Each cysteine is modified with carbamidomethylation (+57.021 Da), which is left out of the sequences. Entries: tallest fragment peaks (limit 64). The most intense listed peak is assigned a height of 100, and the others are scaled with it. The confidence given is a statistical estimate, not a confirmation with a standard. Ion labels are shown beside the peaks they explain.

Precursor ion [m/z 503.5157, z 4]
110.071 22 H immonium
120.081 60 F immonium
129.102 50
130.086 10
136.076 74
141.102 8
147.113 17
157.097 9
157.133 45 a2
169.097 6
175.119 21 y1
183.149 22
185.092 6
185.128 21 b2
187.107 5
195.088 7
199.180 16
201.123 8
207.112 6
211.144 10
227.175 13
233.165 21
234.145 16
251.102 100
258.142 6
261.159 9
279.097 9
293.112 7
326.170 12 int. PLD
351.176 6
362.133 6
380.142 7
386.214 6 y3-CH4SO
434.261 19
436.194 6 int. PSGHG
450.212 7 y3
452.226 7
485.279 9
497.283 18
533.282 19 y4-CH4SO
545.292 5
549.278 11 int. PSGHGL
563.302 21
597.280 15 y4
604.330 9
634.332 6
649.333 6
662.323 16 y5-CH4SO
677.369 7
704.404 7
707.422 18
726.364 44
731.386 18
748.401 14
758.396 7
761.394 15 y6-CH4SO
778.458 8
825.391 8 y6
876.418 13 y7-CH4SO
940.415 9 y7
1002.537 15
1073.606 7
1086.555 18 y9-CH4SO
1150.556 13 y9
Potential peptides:
1) IAPSGHGLKPLDVEFM(+15.99)QR 90%
Mass error: -1.0 ppm; Intensity explained: 33%; Neutral mass: 2010.034 Da; Termini: one end was not made by the enzyme; Order not fixed by the main ion series: I1-A2, P3-K9, P10-L11, V13-E14, M16-Q17

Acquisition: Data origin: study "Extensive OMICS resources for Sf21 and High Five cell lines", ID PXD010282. The study covers Spodoptera frugiperda and Trichoplusia ni. Recorded for this sample: strain: Sf21; material: cells; extract: tryptic peptides, high pH reversed-phase prefractionated; method: MaxQuant Andromeda peak list, HCD FTMS. The digesting enzyme was trypsin. These are deconvoluted peaks, so an ion of higher charge, the precursor included, can appear at its 1+ m/z.